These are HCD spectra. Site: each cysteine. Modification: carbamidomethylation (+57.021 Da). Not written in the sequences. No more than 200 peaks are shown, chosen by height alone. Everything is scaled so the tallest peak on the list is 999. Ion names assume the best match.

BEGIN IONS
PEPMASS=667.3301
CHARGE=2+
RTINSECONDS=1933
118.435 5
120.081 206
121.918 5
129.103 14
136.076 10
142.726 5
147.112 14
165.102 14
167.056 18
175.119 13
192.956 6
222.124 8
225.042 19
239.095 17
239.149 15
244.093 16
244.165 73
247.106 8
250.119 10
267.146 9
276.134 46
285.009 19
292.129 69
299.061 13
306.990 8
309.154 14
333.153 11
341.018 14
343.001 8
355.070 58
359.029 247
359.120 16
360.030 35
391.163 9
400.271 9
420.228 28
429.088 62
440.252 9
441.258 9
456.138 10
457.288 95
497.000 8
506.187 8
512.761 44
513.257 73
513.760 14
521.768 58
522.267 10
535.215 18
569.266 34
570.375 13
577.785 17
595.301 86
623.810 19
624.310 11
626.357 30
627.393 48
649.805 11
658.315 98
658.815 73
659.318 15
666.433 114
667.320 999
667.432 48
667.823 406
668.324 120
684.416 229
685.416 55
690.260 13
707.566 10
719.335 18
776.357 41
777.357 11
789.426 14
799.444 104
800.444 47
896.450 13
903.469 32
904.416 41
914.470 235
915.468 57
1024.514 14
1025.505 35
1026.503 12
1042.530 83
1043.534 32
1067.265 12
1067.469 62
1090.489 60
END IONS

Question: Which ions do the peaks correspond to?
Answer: y1+ +K = 147.11, y2+ +P = 244.17, y3+ +R = 400.27, y4+ +G = 457.29, y5+ +L = 570.38, y6+ +G = 627.39, y7+ +G = 684.42, y8+ +D = 799.44, y9+ +D = 914.47, y10+ +Q = 1042.53, y10++ = 521.77, y11++ +F = 595.30, y12++ +G = 623.81, b3+ +SGF = 292.13, b5+ +QD = 535.22, b11+ = 1090.49, y1-H2O+ = 129.10, y9-H2O+ = 896.45, y10-H2O+ = 1024.51, y10-NH3+ = 1025.51, y10-H2O++ = 512.76, y10-NH3++ = 513.26, int. QD = 244.09, int. FQ = 276.13, int. GFQ = 333.15, int. QDD = 359.12, int. FQD = 391.16, int. FQDD = 506.19, immonium F = 120.08, y10-NH3++ isotope = 513.76, y10++ isotope = 522.27, y12++ isotope = 624.31, y7+ isotope = 685.42, y8+ isotope = 800.44, y9+ isotope = 915.47, y10-NH3+ isotope = 1026.50, y10+ isotope = 1043.53

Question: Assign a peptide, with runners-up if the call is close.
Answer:
#1 SGFQDDGGLGRPK [0.99]

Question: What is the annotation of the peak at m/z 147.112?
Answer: The peak at m/z 147.112 comes from y1+, that is, the last residue (K), charge 1+.

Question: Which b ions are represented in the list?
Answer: b3, b5 and b11.

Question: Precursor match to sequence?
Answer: Calculation gives m/z 667.3284, hence an error of +2.6 ppm.

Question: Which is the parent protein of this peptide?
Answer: Cancer/testis antigen 55 (CT55, Q8WUE5), residues 244 to 256.